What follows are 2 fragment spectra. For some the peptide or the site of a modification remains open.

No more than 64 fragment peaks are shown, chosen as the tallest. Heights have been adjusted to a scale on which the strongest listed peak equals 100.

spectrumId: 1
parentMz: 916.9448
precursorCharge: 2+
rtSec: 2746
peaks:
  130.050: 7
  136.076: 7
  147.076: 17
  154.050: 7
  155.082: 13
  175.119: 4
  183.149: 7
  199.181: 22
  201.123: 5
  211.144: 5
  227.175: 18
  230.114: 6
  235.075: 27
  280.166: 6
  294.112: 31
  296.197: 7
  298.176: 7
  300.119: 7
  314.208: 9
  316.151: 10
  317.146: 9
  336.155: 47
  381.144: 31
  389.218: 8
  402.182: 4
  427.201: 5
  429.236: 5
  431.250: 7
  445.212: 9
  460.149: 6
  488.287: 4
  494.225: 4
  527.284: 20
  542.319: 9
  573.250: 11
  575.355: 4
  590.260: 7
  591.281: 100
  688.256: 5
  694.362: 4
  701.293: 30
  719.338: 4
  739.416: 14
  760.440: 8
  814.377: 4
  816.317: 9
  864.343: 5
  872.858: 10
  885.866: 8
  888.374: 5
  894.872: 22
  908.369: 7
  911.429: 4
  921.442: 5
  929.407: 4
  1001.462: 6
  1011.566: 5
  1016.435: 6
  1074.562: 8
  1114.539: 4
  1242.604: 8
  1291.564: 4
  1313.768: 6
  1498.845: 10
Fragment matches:
147.08,y1 +Q
294.11,y2 +M(+15.99)
381.14,y3 +S
494.23,y4 +L
591.28,y5 +P
719.34,y6 +Q
1291.56,y11
227.18,b2 +II
314.21,b3 +S
542.32,b5 +LD
1001.46,b9
1114.54,b10 +L
1242.60,b11 +Q
130.05,y1-NH3
230.11,y2-CH4SO
317.15,y3-CH4SO
527.28,y5-CH4SO
296.20,b3-H2O
199.18,a2
280.17,internal PLS-H2O
298.18,internal PLS
300.12,internal DPS
316.15,internal SLD
402.18,internal C(+57.02)LQ
429.24,internal ISLD
445.21,internal PLSM(+15.99)
460.15,internal PSDC(+57.02)
701.29,internal PSDC(+57.02)LQ
Interpretation: IISLDPSDC(+57.02)LQPLSM(+15.99)Q [0.99]
Cleavages seen: 10 of 15 | Species: Homo sapiens

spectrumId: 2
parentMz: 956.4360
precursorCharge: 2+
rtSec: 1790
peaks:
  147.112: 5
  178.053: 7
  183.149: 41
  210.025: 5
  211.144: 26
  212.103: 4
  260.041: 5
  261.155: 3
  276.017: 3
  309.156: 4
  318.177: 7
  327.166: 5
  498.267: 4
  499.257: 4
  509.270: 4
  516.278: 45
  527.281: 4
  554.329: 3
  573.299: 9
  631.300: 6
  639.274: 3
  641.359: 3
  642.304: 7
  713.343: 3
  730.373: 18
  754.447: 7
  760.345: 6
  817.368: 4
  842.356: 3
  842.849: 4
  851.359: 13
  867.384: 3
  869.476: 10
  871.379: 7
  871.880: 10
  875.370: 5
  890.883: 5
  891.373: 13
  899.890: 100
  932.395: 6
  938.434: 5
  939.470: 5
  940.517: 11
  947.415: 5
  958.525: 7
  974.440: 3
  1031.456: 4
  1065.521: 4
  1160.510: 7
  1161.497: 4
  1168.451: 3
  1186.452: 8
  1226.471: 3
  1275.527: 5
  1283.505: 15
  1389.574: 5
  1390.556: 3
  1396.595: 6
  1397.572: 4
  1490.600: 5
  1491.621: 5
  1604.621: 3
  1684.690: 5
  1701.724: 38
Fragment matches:
147.11,y1 +K
261.16,y2 +N
318.18,y3 +G
516.28,y5 +PT
631.30,y6 +D
760.35,y7 +E
875.37,y8 +D
974.44,y9 +V
1160.51,y10 +E(+57.02)
1275.53,y11 +D
1389.57,y12 +N
1490.60,y13 +T
1701.72,y15 +PN
851.36,y15++
899.89,y16++ +P
211.14,b2 +LP
938.43,b8
1396.60,b12
498.27,y5-H2O
499.26,y5-NH3
1684.69,y15-NH3
842.36,y15-H2O++
842.85,y15-NH3++
890.88,y16-H2O++
891.37,y16-NH3++
183.15,a2
947.42,precursor-H2O++
212.10,internal PN
309.16,internal PPN
639.27,internal PPNTND
Interpretation: LPPNTNDE(+57.02)VDEDPTGNK [0.60] / LPPNTNDEVD(+57.02)EDPTGNK [0.15] / LPPNTNDEVDE(+57.02)DPTGNK [0.10]
Species: Homo sapiens

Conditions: Sample organism: Homo sapiens. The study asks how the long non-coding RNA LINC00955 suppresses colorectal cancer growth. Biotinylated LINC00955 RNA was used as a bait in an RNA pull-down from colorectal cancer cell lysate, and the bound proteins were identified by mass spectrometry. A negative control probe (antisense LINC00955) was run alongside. Proteins were proteolysed with trypsin. Measured on Q Exactive HF (HCD).